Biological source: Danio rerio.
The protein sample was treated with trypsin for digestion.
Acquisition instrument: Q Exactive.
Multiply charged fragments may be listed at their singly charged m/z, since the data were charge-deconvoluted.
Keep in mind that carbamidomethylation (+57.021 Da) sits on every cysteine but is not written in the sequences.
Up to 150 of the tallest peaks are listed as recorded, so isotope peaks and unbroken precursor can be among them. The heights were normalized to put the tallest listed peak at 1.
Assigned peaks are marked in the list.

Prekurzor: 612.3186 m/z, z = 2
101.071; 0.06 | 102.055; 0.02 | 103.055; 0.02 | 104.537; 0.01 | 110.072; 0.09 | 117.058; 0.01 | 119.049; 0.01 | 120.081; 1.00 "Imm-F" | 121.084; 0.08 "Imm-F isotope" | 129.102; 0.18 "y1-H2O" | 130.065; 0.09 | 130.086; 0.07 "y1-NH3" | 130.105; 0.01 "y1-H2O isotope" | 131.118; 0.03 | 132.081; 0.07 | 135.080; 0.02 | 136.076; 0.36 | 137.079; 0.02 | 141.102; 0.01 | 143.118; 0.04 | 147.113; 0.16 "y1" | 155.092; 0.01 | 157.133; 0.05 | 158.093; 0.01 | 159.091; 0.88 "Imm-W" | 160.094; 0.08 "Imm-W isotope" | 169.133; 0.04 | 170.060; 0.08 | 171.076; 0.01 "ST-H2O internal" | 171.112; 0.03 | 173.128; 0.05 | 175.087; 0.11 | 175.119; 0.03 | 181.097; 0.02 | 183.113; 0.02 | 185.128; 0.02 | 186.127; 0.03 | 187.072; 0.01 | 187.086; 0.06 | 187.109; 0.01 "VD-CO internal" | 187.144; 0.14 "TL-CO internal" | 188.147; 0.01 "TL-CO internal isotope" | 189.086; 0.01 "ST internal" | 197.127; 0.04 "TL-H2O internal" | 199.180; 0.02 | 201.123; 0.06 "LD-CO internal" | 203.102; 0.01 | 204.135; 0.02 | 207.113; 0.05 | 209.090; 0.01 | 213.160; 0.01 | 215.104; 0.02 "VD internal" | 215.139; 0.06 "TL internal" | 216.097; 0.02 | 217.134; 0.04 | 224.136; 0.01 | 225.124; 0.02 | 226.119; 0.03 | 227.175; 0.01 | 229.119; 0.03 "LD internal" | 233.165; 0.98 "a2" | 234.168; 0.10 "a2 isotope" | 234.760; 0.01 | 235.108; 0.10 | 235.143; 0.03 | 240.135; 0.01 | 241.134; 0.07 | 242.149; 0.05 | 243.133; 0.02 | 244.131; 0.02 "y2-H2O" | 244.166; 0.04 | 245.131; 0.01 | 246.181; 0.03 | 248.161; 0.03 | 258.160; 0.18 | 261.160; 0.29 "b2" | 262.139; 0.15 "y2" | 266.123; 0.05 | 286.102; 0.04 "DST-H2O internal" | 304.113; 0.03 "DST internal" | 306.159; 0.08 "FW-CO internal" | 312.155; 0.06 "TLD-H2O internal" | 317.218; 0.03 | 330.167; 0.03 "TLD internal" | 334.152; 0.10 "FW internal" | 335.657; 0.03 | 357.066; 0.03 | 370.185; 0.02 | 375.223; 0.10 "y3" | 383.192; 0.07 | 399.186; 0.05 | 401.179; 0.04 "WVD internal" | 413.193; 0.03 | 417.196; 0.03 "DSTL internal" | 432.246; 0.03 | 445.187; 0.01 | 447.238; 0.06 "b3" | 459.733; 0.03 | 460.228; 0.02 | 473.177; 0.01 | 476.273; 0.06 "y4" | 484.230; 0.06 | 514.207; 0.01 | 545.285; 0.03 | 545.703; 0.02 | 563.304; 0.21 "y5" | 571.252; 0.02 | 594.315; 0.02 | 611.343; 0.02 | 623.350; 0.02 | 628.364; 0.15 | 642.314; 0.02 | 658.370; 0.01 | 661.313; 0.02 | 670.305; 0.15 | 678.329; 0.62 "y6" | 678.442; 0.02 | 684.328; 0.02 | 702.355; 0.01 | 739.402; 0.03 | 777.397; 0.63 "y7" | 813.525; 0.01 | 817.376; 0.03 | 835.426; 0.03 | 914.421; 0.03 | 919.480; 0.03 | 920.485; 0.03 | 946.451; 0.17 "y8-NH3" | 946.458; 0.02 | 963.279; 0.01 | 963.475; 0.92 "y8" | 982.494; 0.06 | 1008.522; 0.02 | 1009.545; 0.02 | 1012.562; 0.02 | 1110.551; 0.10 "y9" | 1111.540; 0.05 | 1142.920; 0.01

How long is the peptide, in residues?
Residue count: 10.

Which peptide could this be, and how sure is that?
LFWVDSTLDK
Confidence in the match: 0.99
Not ruled out: -

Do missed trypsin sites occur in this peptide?
No.

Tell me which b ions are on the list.
b2 and b3.